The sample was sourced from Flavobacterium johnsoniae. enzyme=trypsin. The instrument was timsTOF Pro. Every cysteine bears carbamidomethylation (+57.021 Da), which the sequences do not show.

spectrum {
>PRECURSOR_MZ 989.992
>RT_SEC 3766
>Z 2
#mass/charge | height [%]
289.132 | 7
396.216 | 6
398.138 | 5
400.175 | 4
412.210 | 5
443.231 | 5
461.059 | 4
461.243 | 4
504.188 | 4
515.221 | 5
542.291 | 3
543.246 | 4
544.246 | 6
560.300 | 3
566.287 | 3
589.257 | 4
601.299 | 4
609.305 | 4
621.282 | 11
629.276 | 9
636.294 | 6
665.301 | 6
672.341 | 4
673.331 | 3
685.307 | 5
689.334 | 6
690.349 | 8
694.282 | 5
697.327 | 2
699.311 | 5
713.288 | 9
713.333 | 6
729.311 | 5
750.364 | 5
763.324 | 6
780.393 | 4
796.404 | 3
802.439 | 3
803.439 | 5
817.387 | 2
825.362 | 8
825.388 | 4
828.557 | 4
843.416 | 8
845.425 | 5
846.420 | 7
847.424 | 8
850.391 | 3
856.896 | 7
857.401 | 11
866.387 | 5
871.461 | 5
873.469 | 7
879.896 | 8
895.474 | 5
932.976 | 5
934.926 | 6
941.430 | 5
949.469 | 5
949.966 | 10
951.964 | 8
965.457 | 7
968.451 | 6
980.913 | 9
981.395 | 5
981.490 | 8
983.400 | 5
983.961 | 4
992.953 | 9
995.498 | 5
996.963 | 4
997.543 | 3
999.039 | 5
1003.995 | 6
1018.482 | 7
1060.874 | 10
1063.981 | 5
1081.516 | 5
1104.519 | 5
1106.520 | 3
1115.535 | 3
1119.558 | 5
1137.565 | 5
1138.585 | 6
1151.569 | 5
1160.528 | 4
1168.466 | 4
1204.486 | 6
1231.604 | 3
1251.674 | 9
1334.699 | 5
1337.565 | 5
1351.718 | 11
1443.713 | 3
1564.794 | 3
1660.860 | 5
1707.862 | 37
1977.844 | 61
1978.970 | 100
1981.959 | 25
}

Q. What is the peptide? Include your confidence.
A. GDVQNNTLTYALEVQDAK
Probability correct: 99%

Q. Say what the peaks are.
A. 400.175 is b4, 443.231 is y4-H2O, 461.243 is y4, 542.291 is y5-H2O, 560.300 is y5, 689.334 is y6, 729.311 is b7, 802.439 is y7, 825.362 is b8-NH3, 845.425 is y15-H2O++, 873.469 is y8, 981.490 is precursor-NH3++, 1106.520 is b10, 1119.558 is y10-H2O, 1137.565 is y10, 1160.528 is b11-NH3, 1334.699 is y12-NH3, 1351.718 is y12, 1707.862 is y15, 1978.970 is precursor

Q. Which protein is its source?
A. Translocation and assembly module TamB C-terminal domain-containing protein (SAMN05444388_11394, A0A1M5UCF7), residues 910 to 927.